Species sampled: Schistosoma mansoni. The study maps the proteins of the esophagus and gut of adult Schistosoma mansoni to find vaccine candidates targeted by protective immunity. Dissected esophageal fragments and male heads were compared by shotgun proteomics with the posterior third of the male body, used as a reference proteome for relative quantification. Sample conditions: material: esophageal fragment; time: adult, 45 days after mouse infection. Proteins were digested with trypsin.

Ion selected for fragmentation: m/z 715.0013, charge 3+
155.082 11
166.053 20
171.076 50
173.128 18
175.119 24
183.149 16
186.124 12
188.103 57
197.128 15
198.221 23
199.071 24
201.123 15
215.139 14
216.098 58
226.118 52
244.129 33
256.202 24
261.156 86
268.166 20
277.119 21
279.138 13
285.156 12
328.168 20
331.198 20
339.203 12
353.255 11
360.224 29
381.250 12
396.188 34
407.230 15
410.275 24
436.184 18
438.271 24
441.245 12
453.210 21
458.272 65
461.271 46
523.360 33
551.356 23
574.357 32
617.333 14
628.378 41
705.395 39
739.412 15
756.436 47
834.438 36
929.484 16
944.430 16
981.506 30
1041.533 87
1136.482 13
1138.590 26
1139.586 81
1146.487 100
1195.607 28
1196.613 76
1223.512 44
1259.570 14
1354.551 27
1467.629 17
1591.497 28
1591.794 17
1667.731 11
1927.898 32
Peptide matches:
#1 NTSSDGDRESLFEMLTVNK 0.90
Chemical formula: C88H143N25O35S | Precursor mass error: -3.7 ppm | Explained intensity: 26% | Backbone bonds with an ion: 8 of 18 | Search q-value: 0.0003 | From protein: Fascin, putative (C4QKQ7) | Residues: 403-421 | Species: Schistosoma mansoni | Precursor neutral mass: 2141.982 Da | Residues whose order the peaks leave open: N1-T2, S3-L11, N18-K19
Peak annotations: y2 261.156, y3 360.224, y4 461.271, y5 574.357, y6 705.395, y7 834.438, y8 981.506, y17 1927.898, b2 216.098, y2-NH3 244.129, b2-NH3 199.071, a2 188.103